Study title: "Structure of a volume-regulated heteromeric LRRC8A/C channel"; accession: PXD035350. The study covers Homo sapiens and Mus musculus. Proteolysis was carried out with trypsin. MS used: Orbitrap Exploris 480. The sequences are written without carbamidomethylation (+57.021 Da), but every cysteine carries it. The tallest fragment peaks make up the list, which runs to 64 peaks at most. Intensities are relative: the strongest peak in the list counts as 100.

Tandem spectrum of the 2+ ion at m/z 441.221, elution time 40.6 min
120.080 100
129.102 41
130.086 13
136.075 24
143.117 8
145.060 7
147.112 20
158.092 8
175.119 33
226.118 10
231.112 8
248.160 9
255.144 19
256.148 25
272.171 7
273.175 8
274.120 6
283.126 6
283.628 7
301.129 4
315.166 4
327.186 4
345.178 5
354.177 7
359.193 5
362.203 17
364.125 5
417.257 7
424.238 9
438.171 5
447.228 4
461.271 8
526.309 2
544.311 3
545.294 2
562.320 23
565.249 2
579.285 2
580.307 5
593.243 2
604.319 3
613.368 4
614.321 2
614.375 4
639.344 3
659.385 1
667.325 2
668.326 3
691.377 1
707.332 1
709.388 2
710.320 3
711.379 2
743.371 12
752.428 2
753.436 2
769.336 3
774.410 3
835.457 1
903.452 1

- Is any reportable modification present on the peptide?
  None.

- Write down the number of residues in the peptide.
  It contains 8 residues.

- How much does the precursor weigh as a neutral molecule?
  First m/z − 1.00728, then × 2: 880.427 Da.

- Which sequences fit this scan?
    DGFTVNTK	very strong, 99%

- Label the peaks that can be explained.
  - 120.080: immonium F
- 129.102: y(1)-H2O
- 130.086: y(1)-NH3
- 145.060: a(2)
- 147.112: y(1)
- 248.160: y(2)
- 315.166: int(TVN)
- 345.178: y(3)-NH3
- 362.203: y(3)
- 461.271: y(4)
- 544.311: y(5)-H2O
- 545.294: y(5)-NH3
- 562.320: y(5)
- 691.377: y(6)-H2O
- 709.388: y(6)